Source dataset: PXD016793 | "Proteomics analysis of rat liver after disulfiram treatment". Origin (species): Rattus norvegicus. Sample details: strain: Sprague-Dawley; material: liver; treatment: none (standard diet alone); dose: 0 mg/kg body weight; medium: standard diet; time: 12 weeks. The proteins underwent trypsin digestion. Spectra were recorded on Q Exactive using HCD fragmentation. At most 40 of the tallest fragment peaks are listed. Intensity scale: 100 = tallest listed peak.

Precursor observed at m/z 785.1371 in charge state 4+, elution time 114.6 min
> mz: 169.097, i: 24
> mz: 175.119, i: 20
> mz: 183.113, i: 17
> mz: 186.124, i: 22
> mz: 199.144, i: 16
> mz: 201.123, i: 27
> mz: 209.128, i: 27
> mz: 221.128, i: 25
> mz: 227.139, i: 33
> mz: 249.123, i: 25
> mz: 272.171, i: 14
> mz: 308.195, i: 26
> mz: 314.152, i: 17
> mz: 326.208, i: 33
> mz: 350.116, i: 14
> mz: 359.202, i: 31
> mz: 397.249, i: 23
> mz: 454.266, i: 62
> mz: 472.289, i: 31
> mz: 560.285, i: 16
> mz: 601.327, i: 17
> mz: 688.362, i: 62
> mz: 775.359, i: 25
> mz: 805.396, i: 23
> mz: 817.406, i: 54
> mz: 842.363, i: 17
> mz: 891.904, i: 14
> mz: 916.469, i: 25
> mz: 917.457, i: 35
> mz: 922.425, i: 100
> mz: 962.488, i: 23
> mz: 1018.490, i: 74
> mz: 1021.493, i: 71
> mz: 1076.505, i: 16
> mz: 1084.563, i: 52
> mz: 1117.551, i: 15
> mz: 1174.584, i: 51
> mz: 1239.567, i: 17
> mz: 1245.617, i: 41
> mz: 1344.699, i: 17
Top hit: IKHPTYC[Carbamidomethyl]YEM[Oxidation]NMVVLSAPAVESELSPR
Reliability: 0.45
Next best: IKHPTYC[Carbamidomethyl]YEMNM[Oxidation]VVLSAPAVESELSPR (confidence 0.45)
Protein: Murinoglobulin-1 (Mug1, Q03626)
Location: 683-709
Species: Rattus norvegicus
Peak identities for the leading candidate:
> mz: 169.097, i: 24, annotation: ?
> mz: 175.119, i: 20, annotation: y1
> mz: 183.113, i: 17, annotation: ?
> mz: 186.124, i: 22, annotation: ?
> mz: 199.144, i: 16, annotation: ?
> mz: 201.123, i: 27, annotation: ?
> mz: 209.128, i: 27, annotation: ?
> mz: 221.128, i: 25, annotation: ?
> mz: 227.139, i: 33, annotation: ?
> mz: 249.123, i: 25, annotation: ?
> mz: 272.171, i: 14, annotation: y2
> mz: 308.195, i: 26, annotation: ?
> mz: 314.152, i: 17, annotation: ?
> mz: 326.208, i: 33, annotation: ?
> mz: 350.116, i: 14, annotation: ?
> mz: 359.202, i: 31, annotation: y3
> mz: 397.249, i: 23, annotation: ?
> mz: 454.266, i: 62, annotation: ?
> mz: 472.289, i: 31, annotation: y4
> mz: 560.285, i: 16, annotation: ?
> mz: 601.327, i: 17, annotation: y5
> mz: 688.362, i: 62, annotation: y6
> mz: 775.359, i: 25, annotation: ?
> mz: 805.396, i: 23, annotation: ?
> mz: 817.406, i: 54, annotation: y7
> mz: 842.363, i: 17, annotation: b13^2
> mz: 891.904, i: 14, annotation: b14^2
> mz: 916.469, i: 25, annotation: y8
> mz: 917.457, i: 35, annotation: ?
> mz: 922.425, i: 100, annotation: ?
> mz: 962.488, i: 23, annotation: ?
> mz: 1018.490, i: 74, annotation: b17-H2O^2
> mz: 1021.493, i: 71, annotation: ?
> mz: 1076.505, i: 16, annotation: ?
> mz: 1084.563, i: 52, annotation: y10
> mz: 1117.551, i: 15, annotation: ?
> mz: 1174.584, i: 51, annotation: ?
> mz: 1239.567, i: 17, annotation: ?
> mz: 1245.617, i: 41, annotation: ?
> mz: 1344.699, i: 17, annotation: ?